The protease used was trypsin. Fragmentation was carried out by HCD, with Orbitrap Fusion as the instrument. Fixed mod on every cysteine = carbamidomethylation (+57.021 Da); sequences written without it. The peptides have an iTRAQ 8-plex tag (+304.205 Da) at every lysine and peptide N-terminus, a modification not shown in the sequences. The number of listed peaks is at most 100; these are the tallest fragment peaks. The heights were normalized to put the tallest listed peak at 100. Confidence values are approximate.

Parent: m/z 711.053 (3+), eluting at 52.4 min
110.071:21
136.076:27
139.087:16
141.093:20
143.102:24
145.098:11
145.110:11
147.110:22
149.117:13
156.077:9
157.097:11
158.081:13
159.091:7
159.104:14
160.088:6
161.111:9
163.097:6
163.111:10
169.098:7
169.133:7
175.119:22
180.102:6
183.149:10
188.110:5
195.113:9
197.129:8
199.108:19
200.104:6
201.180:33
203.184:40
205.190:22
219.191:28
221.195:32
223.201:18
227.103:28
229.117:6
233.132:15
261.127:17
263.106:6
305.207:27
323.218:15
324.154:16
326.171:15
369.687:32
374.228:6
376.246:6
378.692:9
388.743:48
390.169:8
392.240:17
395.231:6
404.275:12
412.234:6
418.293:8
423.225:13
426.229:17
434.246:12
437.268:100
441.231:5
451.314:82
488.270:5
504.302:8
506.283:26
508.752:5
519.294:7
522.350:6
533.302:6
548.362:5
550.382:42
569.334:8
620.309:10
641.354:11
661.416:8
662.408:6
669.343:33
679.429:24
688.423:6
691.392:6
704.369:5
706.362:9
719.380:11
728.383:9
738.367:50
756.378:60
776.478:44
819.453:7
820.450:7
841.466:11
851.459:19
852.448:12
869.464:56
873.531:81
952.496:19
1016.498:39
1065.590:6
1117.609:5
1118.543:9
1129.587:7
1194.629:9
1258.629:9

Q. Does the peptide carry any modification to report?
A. Yep: oxidation on M6.

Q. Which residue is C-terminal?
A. K (lysine).

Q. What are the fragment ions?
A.
437.268	y5++
451.314	y1
873.531	y5
756.378	b4
869.464	b5
738.367	b4-H2O
388.743	y4++
776.478	y4
550.382	y2
1016.498	b6
669.343	b3
227.103	internal EP
136.076	imm Y
506.283	b2
679.429	y3
952.496	b6-CH4SO
851.459	b5-H2O
199.108	internal EP-CO
392.240	b1
261.127	internal IM[+15.9949]
324.154	internal EPP
233.132	internal IM[+15.9949]-CO
326.171	internal PEV
423.225	internal PPEV
852.448	b5-NH3
641.354	a3
841.466	a5
1194.629	b8-CH4SO
195.113	internal PP
728.383	a4
1258.629	b8
661.416	y3-H2O
390.169	internal M[+15.9949]LE
1129.587	b7
662.408	y3-NH3
229.117	internal EV
488.270	b2-H2O

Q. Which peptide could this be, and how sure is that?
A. SNYSIM[+15.9949]LEPPEVK (0.99)

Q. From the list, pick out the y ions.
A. y1, y2, y3, y4 and y5.

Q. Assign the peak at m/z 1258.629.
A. The annotation at m/z 1258.629 is b8, which stands for the first 8 residues (SNYSIMLE), charge 1+.

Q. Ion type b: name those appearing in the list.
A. b1, b2, b3, b4, b5, b6, b7 and b8.

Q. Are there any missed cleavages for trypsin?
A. Zero.